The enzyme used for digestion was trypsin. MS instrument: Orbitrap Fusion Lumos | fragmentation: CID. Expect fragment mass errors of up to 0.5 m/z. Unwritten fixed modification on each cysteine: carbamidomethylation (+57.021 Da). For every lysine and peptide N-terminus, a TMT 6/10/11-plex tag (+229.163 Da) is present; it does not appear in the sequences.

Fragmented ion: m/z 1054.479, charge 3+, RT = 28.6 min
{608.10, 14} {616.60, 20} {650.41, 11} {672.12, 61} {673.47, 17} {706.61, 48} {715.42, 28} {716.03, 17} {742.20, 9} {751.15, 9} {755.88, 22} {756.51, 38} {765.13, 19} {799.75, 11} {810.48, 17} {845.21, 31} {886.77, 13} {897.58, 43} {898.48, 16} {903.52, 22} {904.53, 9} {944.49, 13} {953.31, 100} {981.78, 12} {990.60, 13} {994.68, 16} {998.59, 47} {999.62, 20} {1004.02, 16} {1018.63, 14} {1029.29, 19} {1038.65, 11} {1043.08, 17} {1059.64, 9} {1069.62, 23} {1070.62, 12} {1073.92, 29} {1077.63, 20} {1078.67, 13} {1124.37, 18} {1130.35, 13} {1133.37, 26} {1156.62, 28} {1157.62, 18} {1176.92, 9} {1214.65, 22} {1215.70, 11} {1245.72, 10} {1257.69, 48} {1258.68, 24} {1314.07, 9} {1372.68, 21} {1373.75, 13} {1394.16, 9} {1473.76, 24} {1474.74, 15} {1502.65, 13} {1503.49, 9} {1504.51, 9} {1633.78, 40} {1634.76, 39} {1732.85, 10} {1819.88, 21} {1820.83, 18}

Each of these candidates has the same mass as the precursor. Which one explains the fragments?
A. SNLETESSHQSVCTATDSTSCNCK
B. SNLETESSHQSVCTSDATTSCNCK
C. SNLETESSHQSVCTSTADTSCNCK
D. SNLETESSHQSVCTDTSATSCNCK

Answer D: SNLETESSHQSVCTDTSATSCNCK.

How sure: 0.99
Identified fragments: 608.10 [b9 2+], 650.41 [y3], 672.12 [b10 2+], 673.47 [b4], 715.42 [b11 2+], 765.13 [b12 2+], 810.48 [y4], 845.21 [b13 2+], 897.58 [y5], 898.48 [y5 iso1], 903.52 [b6], 904.53 [b6 iso1], 953.31 [b15 2+], 990.60 [b7], 994.68 [b16-H2O 2+], 998.59 [y6], 999.62 [y6 iso1], 1043.08 [y16 2+], 1059.64 [b8-H2O], 1069.62 [y7], 1070.62 [y7 iso1], 1077.63 [b8], 1078.67 [b8 iso1], 1130.35 [y18 2+], 1133.37 [b19 2+], 1156.62 [y8], 1157.62 [y8 iso1], 1176.92 [b20 2+], 1214.65 [b9], 1215.70 [b9 iso1], 1257.69 [y9], 1258.68 [y9 iso1], 1372.68 [y10], 1373.75 [y10 iso1], 1473.76 [y11], 1474.74 [y11 iso1], 1633.78 [y12], 1634.76 [y12 iso1], 1732.85 [y13], 1819.88 [y14], 1820.83 [y14 iso1]